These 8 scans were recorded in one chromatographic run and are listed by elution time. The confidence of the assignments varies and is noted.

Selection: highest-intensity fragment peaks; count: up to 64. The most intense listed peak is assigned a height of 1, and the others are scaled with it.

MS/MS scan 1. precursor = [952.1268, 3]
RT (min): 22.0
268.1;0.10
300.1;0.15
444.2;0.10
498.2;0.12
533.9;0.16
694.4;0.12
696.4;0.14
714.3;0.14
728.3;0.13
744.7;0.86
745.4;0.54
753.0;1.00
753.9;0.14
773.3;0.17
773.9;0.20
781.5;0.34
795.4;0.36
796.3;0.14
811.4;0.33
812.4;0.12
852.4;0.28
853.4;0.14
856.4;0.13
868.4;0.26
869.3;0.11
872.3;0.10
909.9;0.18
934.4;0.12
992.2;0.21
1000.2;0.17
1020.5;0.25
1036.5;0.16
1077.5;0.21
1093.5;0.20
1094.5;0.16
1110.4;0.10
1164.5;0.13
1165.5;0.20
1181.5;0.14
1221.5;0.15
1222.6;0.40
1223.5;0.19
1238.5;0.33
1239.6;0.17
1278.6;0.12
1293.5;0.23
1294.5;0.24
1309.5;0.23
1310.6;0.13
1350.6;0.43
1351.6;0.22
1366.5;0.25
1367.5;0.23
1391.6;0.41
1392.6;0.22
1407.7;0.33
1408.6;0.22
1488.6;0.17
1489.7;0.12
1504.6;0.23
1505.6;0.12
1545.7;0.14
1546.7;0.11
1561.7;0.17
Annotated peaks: no assignments
Potential peptides: unidentified

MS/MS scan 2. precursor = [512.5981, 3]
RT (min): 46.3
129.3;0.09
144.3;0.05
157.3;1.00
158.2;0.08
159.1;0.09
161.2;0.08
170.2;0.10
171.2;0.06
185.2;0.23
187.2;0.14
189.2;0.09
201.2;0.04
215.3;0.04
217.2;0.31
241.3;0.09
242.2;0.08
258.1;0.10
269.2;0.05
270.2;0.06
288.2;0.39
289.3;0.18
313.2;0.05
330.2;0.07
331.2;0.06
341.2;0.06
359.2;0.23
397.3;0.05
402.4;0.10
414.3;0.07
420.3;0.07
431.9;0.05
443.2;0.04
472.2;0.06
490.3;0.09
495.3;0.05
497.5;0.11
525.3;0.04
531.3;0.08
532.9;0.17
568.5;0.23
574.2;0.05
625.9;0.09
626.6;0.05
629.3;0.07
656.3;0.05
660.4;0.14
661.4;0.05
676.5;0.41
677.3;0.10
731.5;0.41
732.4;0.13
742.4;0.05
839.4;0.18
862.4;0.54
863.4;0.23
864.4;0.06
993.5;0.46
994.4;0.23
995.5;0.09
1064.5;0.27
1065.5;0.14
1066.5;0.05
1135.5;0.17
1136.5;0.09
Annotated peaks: 289.3 (y2), 402.4 (y3), 531.3 (y4), 660.4 (y5), 731.5 (y6), 862.4 (y7), 431.9 (y7++), 288.2 (y7+++), 993.5 (y8), 497.5 (y8++), 1064.5 (y9), 532.9 (y9++), 1135.5 (y10), 568.5 (y10++), 625.9 (y11++), 676.5 (y12++), 185.2 (b2), 472.2 (b5), 525.3 (b6-H2O), 656.3 (b7-H2O), 157.3 (a2), 258.1 (a3), 661.4 (y5 M+1), 732.4 (y6 M+1), 863.4 (y7 M+1), 994.4 (y8 M+1), 1065.5 (y9 M+1), 1136.5 (y10 M+1)
Potential peptides:
1. AITDAAMMAEELK(me)K 60%
2. AITDAAMMAEELKK(me) 30%

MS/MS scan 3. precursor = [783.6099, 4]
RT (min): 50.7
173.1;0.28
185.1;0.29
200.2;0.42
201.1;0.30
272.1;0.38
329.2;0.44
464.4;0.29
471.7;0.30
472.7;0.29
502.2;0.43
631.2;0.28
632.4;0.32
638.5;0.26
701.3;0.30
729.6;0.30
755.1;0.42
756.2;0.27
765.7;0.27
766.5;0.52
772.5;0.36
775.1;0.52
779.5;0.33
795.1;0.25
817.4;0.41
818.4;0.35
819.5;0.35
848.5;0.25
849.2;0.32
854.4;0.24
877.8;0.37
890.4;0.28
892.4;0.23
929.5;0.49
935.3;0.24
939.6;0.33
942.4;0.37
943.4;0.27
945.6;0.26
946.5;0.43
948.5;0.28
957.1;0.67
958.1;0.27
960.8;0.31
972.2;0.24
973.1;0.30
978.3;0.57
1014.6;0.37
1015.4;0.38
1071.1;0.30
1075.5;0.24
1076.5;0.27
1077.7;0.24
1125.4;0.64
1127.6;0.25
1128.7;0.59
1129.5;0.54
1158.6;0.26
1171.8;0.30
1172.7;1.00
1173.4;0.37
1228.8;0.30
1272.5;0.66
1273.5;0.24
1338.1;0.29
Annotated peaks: 272.1 (y2), 502.2 (y4), 631.2 (y5), 817.4 (y6), 946.5 (y7), 1075.5 (y8), 849.2 (y13++), 957.1 (y15++), 638.5 (y15+++), 1014.6 (y16++), 1071.1 (y17++), 1128.7 (y18++), 1171.8 (y19++), 1228.8 (y20++), 1272.5 (y21++), 892.4 (y22+++), 935.3 (y23+++), 978.3 (y24+++), 200.2 (b2), 329.2 (b3), 960.8 (b17++), 729.6 (b19+++), 772.5 (b20+++), 1076.5 (a10), 848.5 (y21+++ or a8), 779.5 (precursor-H2O++++)
Potential peptides:
1. AKEEMSLSDLN(deam)SQDRVDHEEWEMVPR 75%
2. AKEEMSLSDLNSQ(deam)DRVDHEEWEMVPR 20%

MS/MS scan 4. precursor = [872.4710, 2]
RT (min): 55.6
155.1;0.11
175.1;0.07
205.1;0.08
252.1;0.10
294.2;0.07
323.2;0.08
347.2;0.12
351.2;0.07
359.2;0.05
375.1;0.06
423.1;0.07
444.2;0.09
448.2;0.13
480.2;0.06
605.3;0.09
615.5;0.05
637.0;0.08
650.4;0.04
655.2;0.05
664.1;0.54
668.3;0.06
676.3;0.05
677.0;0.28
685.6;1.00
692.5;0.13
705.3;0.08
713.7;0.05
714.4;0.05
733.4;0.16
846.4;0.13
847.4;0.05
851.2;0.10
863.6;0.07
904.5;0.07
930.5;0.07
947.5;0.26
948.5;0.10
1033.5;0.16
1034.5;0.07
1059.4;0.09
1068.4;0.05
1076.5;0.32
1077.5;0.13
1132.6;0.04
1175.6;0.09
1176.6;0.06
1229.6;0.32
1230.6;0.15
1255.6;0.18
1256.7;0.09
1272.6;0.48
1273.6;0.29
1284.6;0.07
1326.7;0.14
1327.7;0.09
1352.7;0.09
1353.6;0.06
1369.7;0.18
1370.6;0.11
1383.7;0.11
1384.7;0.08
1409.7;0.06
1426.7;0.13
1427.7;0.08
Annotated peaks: 175.1 (y1), 347.2 (y3), 448.2 (y4), 605.3 (y5), 733.4 (y6), 846.4 (y7), 947.5 (y8), 1076.5 (y9), 1175.6 (y10), 1272.6 (y11), 637.0 (y11++), 1369.7 (y12), 685.6 (y12++), 1426.7 (y13), 714.4 (y13++), 205.1 (b2), 375.1 (b4), 668.3 (b7), 930.5 (y8-NH3), 1059.4 (y9-NH3), 1255.6 (y11-NH3), 1352.7 (y12-NH3), 676.3 (y12-H2O++), 1409.7 (y13-NH3), 650.4 (b7-H2O), 444.2 (a5), 863.6 (precursor-H2O++), 847.4 (y7 M+1), 948.5 (y8 M+1), 1077.5 (y9 M+1), 1176.6 (y10 M+1), 1256.7 (y11-NH3 M+1), 1273.6 (y11 M+1), 1353.6 (y12-NH3 M+1), 1370.6 (y12 M+1), 1427.7 (y13 M+1)
Potential peptides:
1. FGIGPPVETIQR(cit)TTAR 90%

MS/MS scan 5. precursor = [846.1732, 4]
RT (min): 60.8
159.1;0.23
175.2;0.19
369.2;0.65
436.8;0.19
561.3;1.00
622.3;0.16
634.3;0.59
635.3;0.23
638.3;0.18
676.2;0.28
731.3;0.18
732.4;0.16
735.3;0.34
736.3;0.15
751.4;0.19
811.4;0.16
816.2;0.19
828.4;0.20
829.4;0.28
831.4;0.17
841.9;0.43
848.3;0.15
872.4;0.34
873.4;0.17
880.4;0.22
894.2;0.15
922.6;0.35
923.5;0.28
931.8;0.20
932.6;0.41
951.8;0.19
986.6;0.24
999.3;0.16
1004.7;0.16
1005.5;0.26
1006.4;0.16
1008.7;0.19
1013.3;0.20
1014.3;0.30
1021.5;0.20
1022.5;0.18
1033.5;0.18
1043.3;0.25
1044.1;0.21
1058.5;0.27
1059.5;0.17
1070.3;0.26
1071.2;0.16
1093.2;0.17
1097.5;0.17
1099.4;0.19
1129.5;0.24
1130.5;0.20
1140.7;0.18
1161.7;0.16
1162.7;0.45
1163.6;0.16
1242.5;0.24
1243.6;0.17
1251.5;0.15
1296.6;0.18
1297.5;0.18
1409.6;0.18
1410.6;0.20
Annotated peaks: 634.3 (y5), 735.3 (y6), 872.4 (y7), 436.8 (y7++), 1058.5 (y8), 1129.5 (y9), 1242.5 (y10), 922.6 (y15++), 986.6 (y16++), 1043.3 (y17++), 1251.5 (y21++), 369.2 (b3), 638.3 (b6), 751.4 (b7), 880.4 (b8), 1097.5 (b10), 1297.5 (b12), 1410.6 (b13), 932.6 (b17++), 1014.3 (b18++), 1162.7 (b21++), 841.9 (precursor-H2O++++), 159.1 (imm W), 635.3 (y5 M+1), 736.3 (y6 M+1), 873.4 (y7 M+1), 1059.5 (y8 M+1), 1130.5 (y9 M+1), 1243.6 (y10 M+1)
Potential peptides:
1. RPDPATIEGC(cam)AQ(deam)LKPNNYLLAWHTPFNEK 55%
2. RPDPATIEGC(cam)AQLKPNN(deam)YLLAWHTPFNEK 20%
3. RPDPATIEGC(cam)AQLKPN(deam)NYLLAWHTPFNEK 10%
4. RPDPATIEGC(cam)AQLKPNNYLLAWHTPFNEK picked at isotope +1 5%

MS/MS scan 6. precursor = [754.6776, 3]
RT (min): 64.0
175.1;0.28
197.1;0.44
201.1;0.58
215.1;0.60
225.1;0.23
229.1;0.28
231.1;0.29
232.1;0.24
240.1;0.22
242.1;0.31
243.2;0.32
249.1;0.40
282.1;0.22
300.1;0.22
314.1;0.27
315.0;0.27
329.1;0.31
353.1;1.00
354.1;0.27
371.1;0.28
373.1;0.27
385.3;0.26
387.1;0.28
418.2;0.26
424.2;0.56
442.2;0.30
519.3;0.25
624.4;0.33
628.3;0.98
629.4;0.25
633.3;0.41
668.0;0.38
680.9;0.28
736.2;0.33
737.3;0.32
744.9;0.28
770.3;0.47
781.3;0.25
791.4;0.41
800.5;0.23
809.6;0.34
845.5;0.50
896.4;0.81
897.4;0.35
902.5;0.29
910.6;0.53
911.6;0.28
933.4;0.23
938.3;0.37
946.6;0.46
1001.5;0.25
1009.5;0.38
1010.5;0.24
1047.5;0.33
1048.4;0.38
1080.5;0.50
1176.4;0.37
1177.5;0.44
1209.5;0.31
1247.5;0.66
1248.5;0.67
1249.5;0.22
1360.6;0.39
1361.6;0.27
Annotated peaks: 175.1 (y1), 232.1 (y2), 418.2 (y3), 519.3 (y4), 633.3 (y5), 770.3 (y6), 933.4 (y7), 1047.5 (y8), 1176.4 (y9), 1247.5 (y10), 624.4 (y10++), 1360.6 (y11), 680.9 (y11++), 845.5 (y14++), 946.6 (y16++), 243.2 (b2), 371.1 (b3), 442.2 (b4), 1001.5 (y17-H2O++), 225.1 (b2-H2O), 353.1 (b3-H2O), 424.2 (b4-H2O), 215.1 (a2), 1361.6 (y11 M+1)
Potential peptides:
1. ELQAMAEQ(deam)LAENYHNTWGR 70%
2. ELQAMAEQLAEN(deam)YHNTWGR 15%

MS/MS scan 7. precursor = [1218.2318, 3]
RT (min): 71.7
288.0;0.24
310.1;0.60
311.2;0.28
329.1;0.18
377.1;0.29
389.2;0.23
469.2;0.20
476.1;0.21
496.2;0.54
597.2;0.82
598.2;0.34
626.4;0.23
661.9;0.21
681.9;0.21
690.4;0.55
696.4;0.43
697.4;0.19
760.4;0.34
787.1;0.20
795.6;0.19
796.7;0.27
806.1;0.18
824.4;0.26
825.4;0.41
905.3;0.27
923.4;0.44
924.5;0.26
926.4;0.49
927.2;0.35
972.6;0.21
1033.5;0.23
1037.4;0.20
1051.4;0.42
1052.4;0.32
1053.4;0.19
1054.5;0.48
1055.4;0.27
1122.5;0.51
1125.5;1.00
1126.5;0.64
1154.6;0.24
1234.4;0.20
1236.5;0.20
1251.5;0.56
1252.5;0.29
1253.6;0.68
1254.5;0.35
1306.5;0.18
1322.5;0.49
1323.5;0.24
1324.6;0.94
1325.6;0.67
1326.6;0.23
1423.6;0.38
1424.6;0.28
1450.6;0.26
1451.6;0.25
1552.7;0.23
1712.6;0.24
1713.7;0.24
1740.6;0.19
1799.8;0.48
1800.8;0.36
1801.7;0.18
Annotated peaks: 310.1 (y2), 496.2 (y3), 597.2 (y4), 696.4 (y5), 825.4 (y6), 926.4 (y7), 1054.5 (y8), 1125.5 (y9), 1253.6 (y10), 1324.6 (y11), 1423.6 (y12), 1552.7 (y13), 1712.6 (y14), 1799.8 (y15), 824.4 (b7), 923.4 (b8), 1051.4 (b9), 1122.5 (b10), 1251.5 (b11), 626.4 (b11++), 1322.5 (b12), 661.9 (b12++), 690.4 (b13++), 1450.6 (b14), 1037.4 (y8-NH3), 1236.5 (y10-NH3), 1306.5 (y11-H2O), 905.3 (b8-H2O), 1033.5 (b9-H2O), 1234.4 (b11-NH3), 598.2 (y4 M+1), 697.4 (y5 M+1), 924.5 (b8 M+1), 1052.4 (b9 M+1), 1055.4 (y8 M+1), 1126.5 (y9 M+1), 1252.5 (b11 M+1), 1254.5 (y10 M+1), 1323.5 (b12 M+1), 1325.6 (y11 M+1), 1424.6 (y12 M+1), 1451.6 (b14 M+1), 1713.7 (y14 M+1), 1800.8 (y15 M+1)
Potential peptides:
1. EQSVHNEVQAEAGASAMLSC(cam)EVAQAQTEVTWYK picked at isotope +1 90%

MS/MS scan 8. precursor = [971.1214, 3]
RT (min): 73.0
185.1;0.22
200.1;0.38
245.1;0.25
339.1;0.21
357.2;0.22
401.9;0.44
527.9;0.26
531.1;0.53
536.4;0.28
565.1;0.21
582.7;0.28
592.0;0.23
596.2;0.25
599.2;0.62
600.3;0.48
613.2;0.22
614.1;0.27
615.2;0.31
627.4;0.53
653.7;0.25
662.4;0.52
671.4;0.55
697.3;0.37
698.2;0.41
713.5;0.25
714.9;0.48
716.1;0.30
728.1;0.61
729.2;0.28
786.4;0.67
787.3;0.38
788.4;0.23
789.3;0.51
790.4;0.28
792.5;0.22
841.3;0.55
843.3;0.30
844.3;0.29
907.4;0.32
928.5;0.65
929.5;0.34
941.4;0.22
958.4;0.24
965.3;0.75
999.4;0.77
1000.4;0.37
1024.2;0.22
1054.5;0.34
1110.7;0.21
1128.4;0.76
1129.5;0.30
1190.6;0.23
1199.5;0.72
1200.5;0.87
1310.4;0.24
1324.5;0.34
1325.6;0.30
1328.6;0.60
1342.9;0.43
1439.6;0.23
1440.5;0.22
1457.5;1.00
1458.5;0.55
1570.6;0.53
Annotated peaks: 599.2 (y5), 841.3 (y7), 999.4 (y9), 1128.4 (y10), 1199.5 (y11), 1328.6 (y12), 1457.5 (y13), 1570.6 (y14), 786.4 (y14++), 614.1 (y17+++), 671.4 (b12++), 792.5 (b14++), 1310.4 (y12-H2O), 1439.6 (y13-H2O), 941.4 (b8-H2O), 527.9 (b9-H2O++), 1324.5 (b12-NH3), 728.1 (y6 or b13++), 928.5 (y8 or y25+++), 965.3 (precursor-H2O+++), 1000.4 (y9 M+1), 1129.5 (y10 M+1), 1325.6 (b12-NH3 M+1), 1440.5 (y13-H2O M+1), 1458.5 (y13 M+1)
Potential peptides:
1. QLEAEKMELQ(-nh3)SALEEAEASLEHEEGK 35%

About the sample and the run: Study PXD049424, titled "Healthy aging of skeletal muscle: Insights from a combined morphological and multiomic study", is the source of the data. The sample is from Homo sapiens. Sample details: material: skeletal muscle biopsy; clinical group: healthy (no neuromuscular disorder); extract: whole tissue protein lysate, tryptic digest. The protease here was trypsin. Fragmentation: HCD; instrument: Orbitrap Fusion Lumos. Fragments were measured at unit resolution, so match them within 0.5 m/z.